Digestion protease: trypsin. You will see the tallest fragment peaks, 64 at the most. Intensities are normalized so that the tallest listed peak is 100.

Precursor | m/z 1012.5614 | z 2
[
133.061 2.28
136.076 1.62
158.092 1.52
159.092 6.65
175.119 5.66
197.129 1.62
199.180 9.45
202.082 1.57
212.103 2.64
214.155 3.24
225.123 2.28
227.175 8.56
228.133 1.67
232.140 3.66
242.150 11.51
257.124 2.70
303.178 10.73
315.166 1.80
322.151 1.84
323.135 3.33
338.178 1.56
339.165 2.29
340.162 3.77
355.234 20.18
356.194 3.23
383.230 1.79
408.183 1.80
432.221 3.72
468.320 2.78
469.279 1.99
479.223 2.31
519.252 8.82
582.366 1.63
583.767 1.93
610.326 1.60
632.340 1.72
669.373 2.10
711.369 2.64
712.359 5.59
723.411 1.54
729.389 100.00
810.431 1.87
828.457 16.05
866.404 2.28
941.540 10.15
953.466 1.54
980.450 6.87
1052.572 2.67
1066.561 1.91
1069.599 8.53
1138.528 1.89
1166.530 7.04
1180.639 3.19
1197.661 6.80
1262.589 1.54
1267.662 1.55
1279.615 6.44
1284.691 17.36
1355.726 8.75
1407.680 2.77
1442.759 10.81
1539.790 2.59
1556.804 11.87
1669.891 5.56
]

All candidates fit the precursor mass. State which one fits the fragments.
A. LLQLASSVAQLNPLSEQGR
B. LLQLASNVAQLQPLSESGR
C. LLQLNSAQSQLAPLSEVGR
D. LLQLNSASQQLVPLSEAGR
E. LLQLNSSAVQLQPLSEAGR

Result: D, LLQLNSASQQLVPLSEAGR.

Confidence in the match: 0.99
Explained peaks: y1-NH3 at 158.092, y1 at 175.119, internal VP at 197.129, a2 at 199.180, internal NS at 202.082, internal LQ-CO at 214.155, b2 at 227.175, internal LN at 228.133, y2 at 232.140, internal LQ at 242.150, internal QQ at 257.124, y3 at 303.178, internal LNS at 315.166, b3 at 355.234, internal QLN at 356.194, y4 at 432.221, b4 at 468.320, internal LQLN at 469.279, y5 at 519.252, b5 at 582.366, y6 at 632.340, y7-NH3 at 712.359, y7 at 729.389, b8-NH3 at 810.431, y8 at 828.457, y9 at 941.540, y10-NH3 at 1052.572, b10-NH3 at 1066.561, y10 at 1069.599, y11-NH3 at 1180.639, y11 at 1197.661, y12-NH3 at 1267.662, y12 at 1284.691, y13 at 1355.726, y14 at 1442.759, y15-NH3 at 1539.790, y15 at 1556.804, y16 at 1669.891